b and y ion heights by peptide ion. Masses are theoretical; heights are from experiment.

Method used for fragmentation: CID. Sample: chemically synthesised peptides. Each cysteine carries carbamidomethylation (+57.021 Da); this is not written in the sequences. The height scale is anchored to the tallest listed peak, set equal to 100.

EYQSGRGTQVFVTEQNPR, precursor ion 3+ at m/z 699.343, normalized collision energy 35
257.640 1 "y4++"
272.172 20 "y2"
293.113 2 "b2"
372.685 6 "y6++"
386.215 30 "y3"
421.172 2 "b3"
422.220 10 "y7++"
440.201 2 "b8++"
495.754 15 "y8++"
504.231 7 "b9++"
508.204 1 "b4"
514.273 47 "y4"
545.288 37 "y9++"
553.765 24 "b10++"
565.225 2 "b5"
609.317 7 "y10++"
627.299 73 "b11++"
643.316 41 "y5"
659.841 6 "y11++"
676.833 90 "b12++"
688.352 16 "y12++"
721.326 2 "b6"
727.357 38 "b13++"
744.363 100 "y6"
778.348 2 "b7"
791.878 32 "b14++"
794.913 7 "y14++"
838.429 17 "y15++"
843.432 56 "y7"
855.908 46 "b15++"
879.396 3 "b8"
902.458 16 "y16++"
912.929 56 "b16++"
961.456 6 "b17++"
990.500 30 "y8"
1007.454 5 "b9"
1089.569 14 "y9"
1106.522 11 "b10"
1253.591 3 "b11"
1352.659 4 "b12"

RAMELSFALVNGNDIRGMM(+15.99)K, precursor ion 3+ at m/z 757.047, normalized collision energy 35
294.148 4 "y2"
301.160 3 "b5++"
319.659 2 "y5++"
344.676 12 "b6++"
359.186 3 "b3"
376.201 22 "y6++"
418.210 16 "b7++"
425.189 2 "y3"
433.715 7 "y7++"
453.729 27 "b8++"
482.210 15 "y4"
488.229 4 "b4"
490.736 3 "y8++"
510.271 7 "b9++"
519.247 32 "y9++"
559.805 7 "b10++"
576.268 45 "y10++"
601.313 8 "b5"
616.826 6 "b11++"
625.803 2 "y11++"
638.311 15 "y5"
645.337 10 "b12++"
682.345 8 "y12++"
688.345 22 "b6"
702.359 12 "b13++"
717.863 19 "y13++"
751.395 28 "y6"
816.414 2 "b15++"
835.413 35 "b7"
866.422 10 "y7"
891.456 7 "y16++"
894.465 18 "b16++"
906.450 100 "b8"
922.975 3 "b17++"
955.977 2 "y17++"
980.465 13 "y8"
988.496 38 "b18++"
1019.534 81 "b9"
1021.497 9 "y18++"
1037.487 29 "y9"
1057.016 12 "y19++"
1062.013 24 "b19++"
1118.603 38 "b10"
1151.530 35 "y10"
1232.646 6 "b11"
1250.598 9 "y11"
1289.667 3 "b12"
1363.682 4 "y12"
1518.737 5 "b14"

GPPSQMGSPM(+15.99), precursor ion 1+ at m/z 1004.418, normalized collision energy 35
339.166 1 "b4"
350.138 1 "y3"
467.225 9 "b5"
538.200 9 "y5"
598.265 30 "b6"
655.287 26 "b7"
666.259 7 "y6"
742.319 100 "b8"
753.291 1 "y7"
839.372 9 "b9"
850.343 20 "y8"
947.396 3 "y9"

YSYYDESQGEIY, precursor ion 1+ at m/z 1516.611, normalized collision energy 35
577.229 2 "b4"
609.288 5 "y5"
692.256 5 "b5"
696.320 7 "y6"
821.299 6 "b6"
825.362 5 "y7"
908.331 6 "b7"
940.389 2 "y8"
1036.389 21 "b8"
1093.411 6 "b9"
1103.453 4 "y9"
1222.453 58 "b10"
1266.516 6 "y10"
1335.538 100 "b11"

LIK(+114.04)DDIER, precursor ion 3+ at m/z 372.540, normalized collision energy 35
175.119 5 "y1"
209.126 5 "y3++"
227.175 15 "b2"
235.160 4 "b3++"
266.640 1 "y4++"
292.674 6 "b4++"
304.162 35 "y2"
324.153 1 "y5++"
350.187 9 "b5++"
406.729 9 "b6++"
417.246 16 "y3"
445.222 100 "y6++"
471.251 4 "b7++"
501.764 27 "y7++"
532.273 4 "y4"
584.340 2 "b4"
647.299 2 "y5"
699.367 4 "b5"

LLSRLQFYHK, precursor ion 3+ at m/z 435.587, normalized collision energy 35
227.175 8 "b2"
356.229 1 "b6++"
418.227 1 "y6++"
429.763 11 "b7++"
539.793 100 "y8++"
579.825 2 "b9++"
594.303 2 "y4"
596.335 12 "y9++"

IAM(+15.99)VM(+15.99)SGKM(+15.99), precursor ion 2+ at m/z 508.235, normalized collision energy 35
166.053 27 "y1"
185.128 17 "b2"
219.604 7 "y4++"
294.148 11 "y2"
332.164 49 "b3"
351.170 25 "y3"
416.174 99 "y7++"
425.712 5 "b8++"
431.232 27 "b4"
438.202 64 "y4"
451.693 59 "y8++"
578.268 36 "b5"
585.237 62 "y5"
665.300 10 "b6"
684.305 100 "y6"
722.321 12 "b7"
831.341 69 "y7"
850.416 64 "b8"
902.378 19 "y8"